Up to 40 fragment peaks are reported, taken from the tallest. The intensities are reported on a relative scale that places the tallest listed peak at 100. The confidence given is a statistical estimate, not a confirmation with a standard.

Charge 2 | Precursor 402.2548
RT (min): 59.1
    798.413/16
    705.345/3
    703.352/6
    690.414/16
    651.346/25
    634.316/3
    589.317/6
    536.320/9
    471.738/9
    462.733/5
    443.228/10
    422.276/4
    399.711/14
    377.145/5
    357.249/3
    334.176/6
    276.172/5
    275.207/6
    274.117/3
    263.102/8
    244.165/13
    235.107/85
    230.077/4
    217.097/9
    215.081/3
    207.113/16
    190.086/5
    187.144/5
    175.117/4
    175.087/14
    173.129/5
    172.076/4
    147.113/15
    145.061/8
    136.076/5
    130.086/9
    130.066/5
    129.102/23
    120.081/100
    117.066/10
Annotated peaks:
* 147.113 = y1 +K
* 244.165 = y2 +P
* 357.249 = y3 +L
* 690.414 = y6 +GYI
* 334.176 = b3 +IGY
* 129.102 = y1-H2O
* 130.086 = y1-NH3
* 136.076 = immonium Y
Suggested sequence: IGYILPK
ID confidence: 45%
Lower-ranked matches: LGYLIPK - 45%; other - 10%
The I/L forms fit the peaks equally well.
Likely co-fragmented peptide: DFGSFDNFKK/3 at m/z 402.19, with b2 263.102, y2 275.207, y3 422.276, y4 536.320, y5 651.346, y6 798.413

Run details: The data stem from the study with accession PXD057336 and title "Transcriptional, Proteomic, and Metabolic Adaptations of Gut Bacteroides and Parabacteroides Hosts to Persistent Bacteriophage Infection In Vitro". The protease here was trypsin. Spectra were recorded on Orbitrap Exploris 480 using HCD fragmentation.